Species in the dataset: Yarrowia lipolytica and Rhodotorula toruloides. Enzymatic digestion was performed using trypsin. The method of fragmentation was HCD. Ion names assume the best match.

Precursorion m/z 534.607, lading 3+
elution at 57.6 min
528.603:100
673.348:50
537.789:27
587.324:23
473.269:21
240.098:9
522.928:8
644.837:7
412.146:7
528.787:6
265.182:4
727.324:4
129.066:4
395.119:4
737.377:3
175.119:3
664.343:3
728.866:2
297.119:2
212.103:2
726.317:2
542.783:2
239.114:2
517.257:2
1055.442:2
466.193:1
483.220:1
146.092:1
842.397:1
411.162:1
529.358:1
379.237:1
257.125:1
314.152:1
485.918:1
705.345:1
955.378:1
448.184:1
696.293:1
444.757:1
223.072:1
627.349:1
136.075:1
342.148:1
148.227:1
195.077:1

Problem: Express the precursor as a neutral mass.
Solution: Taking the proton mass 1.00728 off the m/z and then multiplying by 3 gives 1600.799 Da.

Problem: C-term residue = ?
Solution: The residue is arginine (R).

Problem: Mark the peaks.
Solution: 175.119 y1; 239.114 b2-18; 240.098 b2-17; 257.125 b2; 265.182 y4^2+; 297.119 b3-17; 379.237 y6^2+; 411.162 b4-18; 412.146 b4-17; 444.757 y7^2+; 473.269 y8^2+; 528.603 precursor-18^3+; 528.787 y9-18^2+; 529.358 y4; 537.789 y9^2+; 587.324 y10^2+; 644.837 y11^2+; 664.343 y12-18^2+; 673.348 y12^2+; 696.293 b7-18; 705.345 b13-18^2+; 728.866 y13-17^2+; 737.377 y13^2+; 1055.442 b10-18

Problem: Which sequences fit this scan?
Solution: QQGDVEGMLDVVRR
Estimated confidence: 0.99